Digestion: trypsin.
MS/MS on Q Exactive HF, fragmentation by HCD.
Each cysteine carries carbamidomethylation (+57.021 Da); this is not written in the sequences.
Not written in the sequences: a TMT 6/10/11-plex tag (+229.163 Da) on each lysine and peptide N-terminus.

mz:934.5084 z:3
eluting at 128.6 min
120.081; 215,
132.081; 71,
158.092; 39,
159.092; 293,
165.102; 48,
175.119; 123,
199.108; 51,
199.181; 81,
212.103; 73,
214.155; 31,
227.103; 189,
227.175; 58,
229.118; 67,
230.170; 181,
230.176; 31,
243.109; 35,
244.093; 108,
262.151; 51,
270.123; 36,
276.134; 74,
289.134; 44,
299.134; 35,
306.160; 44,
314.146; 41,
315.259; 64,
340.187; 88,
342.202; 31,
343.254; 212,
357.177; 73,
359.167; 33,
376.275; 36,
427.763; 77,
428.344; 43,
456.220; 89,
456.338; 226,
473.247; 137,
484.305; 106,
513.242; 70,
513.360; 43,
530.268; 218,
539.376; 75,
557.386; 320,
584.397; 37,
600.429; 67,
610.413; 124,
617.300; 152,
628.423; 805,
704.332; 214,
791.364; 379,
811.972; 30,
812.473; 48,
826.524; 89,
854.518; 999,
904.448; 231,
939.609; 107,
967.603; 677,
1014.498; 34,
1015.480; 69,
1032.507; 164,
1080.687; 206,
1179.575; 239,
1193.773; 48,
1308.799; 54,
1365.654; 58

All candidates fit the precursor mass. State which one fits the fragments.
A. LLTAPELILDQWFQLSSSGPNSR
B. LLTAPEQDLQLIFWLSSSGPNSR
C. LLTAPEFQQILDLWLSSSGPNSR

A, peptide LLTAPELILDQWFQLSSSGPNSR.

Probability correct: 0.99
Peak assignments: 854.518 -> b(6)+, 628.423 -> b(4)+, 967.603 -> b(7)+, 791.364 -> y(8)+, 557.386 -> b(3)+, 159.092 -> imm(W), 1179.575 -> y(11)+, 904.448 -> y(9)+, 456.338 -> b(2)+, 530.268 -> y(5)+, 120.081 -> imm(F), 704.332 -> y(7)+, 343.254 -> b(1)+, 1080.687 -> b(8)+, 227.103 -> int PE, 230.170 -> cleaved tag, 1032.507 -> y(10)+, 617.300 -> y(6)+, 473.247 -> y(4)+, 610.413 -> b(4)-H2O+, 175.119 -> y(1)+, 244.093 -> int DQ, 939.609 -> a(7)+, 826.524 -> a(6)+, 456.220 -> y(4)-NH3+, 340.187 -> int PEL, 199.181 -> int LI-CO, 539.376 -> b(3)-H2O+, 276.134 -> int FQ, 212.103 -> int PN, 357.177 -> int LDQ, 513.242 -> y(5)-NH3+, 1015.480 -> y(10)-NH3+, 600.429 -> a(4)+, 229.118 -> int LD, 315.259 -> a(1)+, 227.175 -> int LI, 1365.654 -> y(12)+, 1308.799 -> b(10)+, 262.151 -> y(2)+, 199.108 -> int PE-CO, 1193.773 -> b(9)+, 428.344 -> a(2)+, 158.092 -> y(1)-NH3+, 299.134 -> int PNS, 1014.498 -> y(10)-H2O+, 359.167 -> y(3)-NH3+, 342.202 -> int ILD